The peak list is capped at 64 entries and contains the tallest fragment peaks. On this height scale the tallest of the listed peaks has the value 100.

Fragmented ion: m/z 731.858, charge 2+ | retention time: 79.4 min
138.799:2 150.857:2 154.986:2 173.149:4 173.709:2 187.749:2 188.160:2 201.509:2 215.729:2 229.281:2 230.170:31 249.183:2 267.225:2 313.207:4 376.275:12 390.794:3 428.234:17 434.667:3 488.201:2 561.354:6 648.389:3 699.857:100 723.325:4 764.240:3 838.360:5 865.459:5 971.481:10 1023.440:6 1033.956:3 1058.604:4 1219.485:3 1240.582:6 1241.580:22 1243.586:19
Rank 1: [+229.1629]-M[+15.9949]DC[+57.0215]YSGQK[+229.1629]
P(correct): 90%
PTMs: a TMT 6/10/11-plex tag on the N-terminus, oxidation on M1, carbamidomethylation on C3 and a TMT 6/10/11-plex tag on K8
Theoretical neutral mass: 1461.6998 Da
Intensity explained: 64%
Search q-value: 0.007
Source protein: Latent-transforming growth factor beta-binding protein 2 (LTBP2, Q14767)
Residues: 1411-1418
Protein's organism: Homo sapiens
Observed mass: 1461.701 Da
Order not shown by the fragments: M1-D2, C3-Y4, G6-Q7
What each peak is:
whole tag	230.17
y1	376.28
b2-CH4SO	428.23
y3	561.35
y4	648.39
prec-CH4SO²⁺	699.86
b5-CH4SO	838.36
y6	971.48
b7-CH4SO	1023.44

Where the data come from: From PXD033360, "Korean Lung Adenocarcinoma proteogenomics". The biological source of the sample is Homo sapiens. Sample details: material: lung tissue; clinical group: never-smoker lung adenocarcinoma without EGFR or ALK alteration; extract: tryptic peptides, high-pH reversed-phase fraction, global proteome; fraction: 6. The peptides result from digestion with trypsin. The spectra come from Q Exactive, and fragmentation was by HCD.